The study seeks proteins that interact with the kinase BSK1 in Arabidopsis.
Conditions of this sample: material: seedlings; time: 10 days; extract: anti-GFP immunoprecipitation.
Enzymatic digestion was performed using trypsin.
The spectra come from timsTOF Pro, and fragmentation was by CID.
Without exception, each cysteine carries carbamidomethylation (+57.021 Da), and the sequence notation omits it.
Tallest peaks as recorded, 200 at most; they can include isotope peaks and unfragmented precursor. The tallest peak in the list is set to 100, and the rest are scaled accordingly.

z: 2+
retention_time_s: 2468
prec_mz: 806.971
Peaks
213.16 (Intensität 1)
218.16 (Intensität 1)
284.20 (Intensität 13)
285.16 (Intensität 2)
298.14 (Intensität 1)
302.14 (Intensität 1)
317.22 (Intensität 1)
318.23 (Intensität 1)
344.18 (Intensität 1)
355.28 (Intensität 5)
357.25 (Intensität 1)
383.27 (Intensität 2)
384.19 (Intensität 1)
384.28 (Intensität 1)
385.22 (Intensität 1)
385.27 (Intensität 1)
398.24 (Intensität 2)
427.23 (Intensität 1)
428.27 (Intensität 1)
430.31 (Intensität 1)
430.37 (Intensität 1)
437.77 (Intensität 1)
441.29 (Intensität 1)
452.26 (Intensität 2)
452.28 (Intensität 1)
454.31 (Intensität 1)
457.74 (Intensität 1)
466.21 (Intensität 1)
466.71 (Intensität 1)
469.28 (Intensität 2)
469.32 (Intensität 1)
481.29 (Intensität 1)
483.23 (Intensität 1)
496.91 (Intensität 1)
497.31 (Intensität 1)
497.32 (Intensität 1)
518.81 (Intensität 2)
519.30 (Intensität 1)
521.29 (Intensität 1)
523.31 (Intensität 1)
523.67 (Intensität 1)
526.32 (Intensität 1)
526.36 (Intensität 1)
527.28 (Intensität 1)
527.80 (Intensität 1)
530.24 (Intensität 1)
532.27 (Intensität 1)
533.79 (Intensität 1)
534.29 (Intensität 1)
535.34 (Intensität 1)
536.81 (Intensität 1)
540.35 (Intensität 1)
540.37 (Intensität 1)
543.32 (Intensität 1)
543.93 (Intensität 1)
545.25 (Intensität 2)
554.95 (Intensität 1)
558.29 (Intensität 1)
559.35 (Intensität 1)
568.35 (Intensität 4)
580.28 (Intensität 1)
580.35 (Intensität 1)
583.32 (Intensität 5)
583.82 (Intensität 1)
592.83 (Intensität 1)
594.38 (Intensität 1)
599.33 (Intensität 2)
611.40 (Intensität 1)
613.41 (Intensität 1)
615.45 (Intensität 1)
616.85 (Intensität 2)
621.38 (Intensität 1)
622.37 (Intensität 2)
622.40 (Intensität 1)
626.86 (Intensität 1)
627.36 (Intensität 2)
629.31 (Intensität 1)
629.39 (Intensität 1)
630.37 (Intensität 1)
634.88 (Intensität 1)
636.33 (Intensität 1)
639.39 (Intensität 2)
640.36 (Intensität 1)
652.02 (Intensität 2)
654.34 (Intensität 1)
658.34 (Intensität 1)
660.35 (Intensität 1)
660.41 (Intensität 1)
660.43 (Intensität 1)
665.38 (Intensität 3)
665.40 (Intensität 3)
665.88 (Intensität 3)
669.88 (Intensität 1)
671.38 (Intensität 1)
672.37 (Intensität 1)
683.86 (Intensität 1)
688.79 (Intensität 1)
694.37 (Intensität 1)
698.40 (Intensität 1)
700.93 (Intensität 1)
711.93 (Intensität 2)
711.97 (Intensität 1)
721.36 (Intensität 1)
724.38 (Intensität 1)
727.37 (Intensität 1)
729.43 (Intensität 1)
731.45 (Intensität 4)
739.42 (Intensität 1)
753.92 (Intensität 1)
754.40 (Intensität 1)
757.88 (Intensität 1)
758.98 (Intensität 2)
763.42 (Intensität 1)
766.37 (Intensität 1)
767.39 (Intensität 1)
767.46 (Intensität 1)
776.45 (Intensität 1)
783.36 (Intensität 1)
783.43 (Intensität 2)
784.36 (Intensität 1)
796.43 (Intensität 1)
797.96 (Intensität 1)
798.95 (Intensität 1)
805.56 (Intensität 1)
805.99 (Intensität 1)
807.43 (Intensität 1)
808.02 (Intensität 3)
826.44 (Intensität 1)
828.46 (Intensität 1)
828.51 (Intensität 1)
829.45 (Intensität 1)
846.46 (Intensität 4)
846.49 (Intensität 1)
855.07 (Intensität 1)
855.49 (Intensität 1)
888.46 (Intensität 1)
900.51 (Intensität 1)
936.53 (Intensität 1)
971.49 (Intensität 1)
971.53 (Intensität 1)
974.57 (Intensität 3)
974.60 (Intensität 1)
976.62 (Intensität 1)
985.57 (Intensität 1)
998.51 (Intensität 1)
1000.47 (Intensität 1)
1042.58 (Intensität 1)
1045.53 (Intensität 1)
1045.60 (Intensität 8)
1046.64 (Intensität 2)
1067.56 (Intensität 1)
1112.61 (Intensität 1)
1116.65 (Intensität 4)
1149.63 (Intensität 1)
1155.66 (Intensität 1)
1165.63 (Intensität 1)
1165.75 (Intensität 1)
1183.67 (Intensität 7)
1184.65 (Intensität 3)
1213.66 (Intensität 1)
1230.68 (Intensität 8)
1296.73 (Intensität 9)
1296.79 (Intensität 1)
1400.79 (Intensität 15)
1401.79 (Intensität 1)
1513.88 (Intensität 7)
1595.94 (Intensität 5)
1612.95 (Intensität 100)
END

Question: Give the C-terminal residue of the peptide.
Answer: Lysine (K).

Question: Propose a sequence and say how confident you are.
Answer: VLAVNAAKDATELVAK
Match probability: 0.99
Other possibilities: none

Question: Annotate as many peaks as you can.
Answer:
- y2, 218.16
- y3, 317.22
- y4, 430.31
- y5, 559.35
- y6, 660.41
- y7, 731.45
- y8, 846.46
- y9, 974.57
- y10, 1045.60
- y10^2, 523.31
- y11, 1116.65
- y12, 1230.68
- y13^2, 665.38
- y14, 1400.79
- y15, 1513.88
- b2, 213.16
- b3, 284.20
- b4, 383.27
- b5, 497.31
- b6, 568.35
- b7, 639.39
- b11^2, 527.80
- b13, 1296.73
- b14^2, 698.40
- y8-H2O, 828.46
- y8-NH3, 829.45
- y12-NH3, 1213.66
- b7-H2O, 621.38
- b7-NH3, 622.37
- b10-NH3, 936.53
- b12-H2O, 1165.63
- b12-H2O^2, 583.32
- b13-NH3^2, 640.36
- a4, 355.28
- a5, 469.32
- a7, 611.40
- precursor, 1612.95
- internal-AVN, 285.16
- internal-ATE, 302.14
- internal-TEL, 344.18
- internal-LAVN, 398.24
- b12-H2O^2+i, 583.82
- y13^2+i, 665.88
- y14+i, 1401.79

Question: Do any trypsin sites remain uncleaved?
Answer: missed=1; after K8.

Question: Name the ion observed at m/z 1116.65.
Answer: The annotation at m/z 1116.65 is y11, which stands for the last 11 residues (AAKDATELVAK), charge 1+.

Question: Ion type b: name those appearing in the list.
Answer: b2, b3, b4, b5, b6, b7, b11, b13 and b14.